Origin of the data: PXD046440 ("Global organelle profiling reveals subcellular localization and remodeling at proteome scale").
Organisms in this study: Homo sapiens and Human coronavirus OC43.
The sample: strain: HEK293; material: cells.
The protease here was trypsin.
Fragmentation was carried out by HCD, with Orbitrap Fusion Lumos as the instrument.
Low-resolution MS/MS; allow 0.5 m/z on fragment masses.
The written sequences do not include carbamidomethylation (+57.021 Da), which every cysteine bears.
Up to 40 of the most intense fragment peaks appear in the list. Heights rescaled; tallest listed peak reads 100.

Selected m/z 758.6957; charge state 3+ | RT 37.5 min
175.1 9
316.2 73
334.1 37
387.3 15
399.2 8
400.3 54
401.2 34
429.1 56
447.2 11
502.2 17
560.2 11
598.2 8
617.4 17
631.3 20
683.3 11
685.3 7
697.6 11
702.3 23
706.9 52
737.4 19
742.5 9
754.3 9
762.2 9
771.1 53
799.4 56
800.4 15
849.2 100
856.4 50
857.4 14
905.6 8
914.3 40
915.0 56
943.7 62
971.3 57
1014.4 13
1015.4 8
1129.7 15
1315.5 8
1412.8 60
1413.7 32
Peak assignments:
y17^2+: 849.2
y5^2+ or b3-H2O: 316.2
y14: 1412.8
y19^2+: 971.3
y7: 799.4
b4-H2O or y8^2+: 429.1
y7^2+: 400.3
y15^2+: 771.1
y14^2+: 706.9
y8: 856.4
y18^2+: 914.3
b3: 334.1
y14 isotope: 1413.7
y6: 702.3
y5: 631.3
y4: 502.2
y7 isotope: 800.4
y11: 1129.7
y3: 387.3
y8 isotope: 857.4
y10: 1014.4
b5-H2O: 560.2
b4: 447.2
y1: 175.1
y15-H2O^2+ or y15-NH3^2+: 762.2
y10 isotope: 1015.4
y18-H2O^2+: 905.6
y13: 1315.5
y6-NH3: 685.3
Match: EGM(ox)LMGVKPGEDASGPAEDLVR 99%
Monoisotopic mass: 2273.0668 Da; Intensity explained: 79%; Bond coverage: 15 of 21; From protein: Rab11 family-interacting protein 1 (RAB11FIP1, Q6WKZ4); Protein positions: 464-485; Species: Homo sapiens; Observed mass: 2273.065 Da; Residues whose order the peaks leave open: E1-M3, G6-V7, G10-E11, A13-S14, L20-V21